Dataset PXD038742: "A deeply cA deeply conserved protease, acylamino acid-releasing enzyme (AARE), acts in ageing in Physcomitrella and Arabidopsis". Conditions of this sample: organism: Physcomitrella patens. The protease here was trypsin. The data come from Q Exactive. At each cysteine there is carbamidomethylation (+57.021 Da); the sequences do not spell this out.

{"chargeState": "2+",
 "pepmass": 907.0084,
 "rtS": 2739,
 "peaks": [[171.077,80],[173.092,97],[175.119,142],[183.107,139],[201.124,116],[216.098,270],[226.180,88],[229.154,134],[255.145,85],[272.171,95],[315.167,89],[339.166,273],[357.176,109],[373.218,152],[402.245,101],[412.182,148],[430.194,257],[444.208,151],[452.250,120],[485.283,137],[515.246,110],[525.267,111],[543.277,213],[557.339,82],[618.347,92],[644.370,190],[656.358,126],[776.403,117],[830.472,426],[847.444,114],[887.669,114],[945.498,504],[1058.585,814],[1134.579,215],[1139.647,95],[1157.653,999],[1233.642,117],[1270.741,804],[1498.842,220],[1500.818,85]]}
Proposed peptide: SGAVDIIVIDSVSALTPR
Assignment confidence: secure
Other contenders: none found
PTMs: none
Precursor mass error: +1.6 ppm
Bonds covered: 13 of 17
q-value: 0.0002
Protein match: RecA (PprecA2, A4PHN3)
Location: 228-245
Measured neutral mass: 1812.002 Da
Stretches of unproven order: S1-A3, S11-V12, A14-L15
Marked peaks: y1+ (175.119) | y2+ (272.171) | y3+ (373.218) | y5+ (557.339) | y6+ (644.370) | y8+ (830.472) | y9+ (945.498) | y10+ (1058.585) | y11+ (1157.653) | y12+ (1270.741) | y14+ (1498.842) | b3+ (216.098) | b4+ (315.167) | b5+ (430.194) | b6+ (543.277) | b7+ (656.358) | y2-NH3+ (255.145) | y11-H2O+ (1139.647) | b5-H2O+ (412.182) | b6-H2O+ (525.267)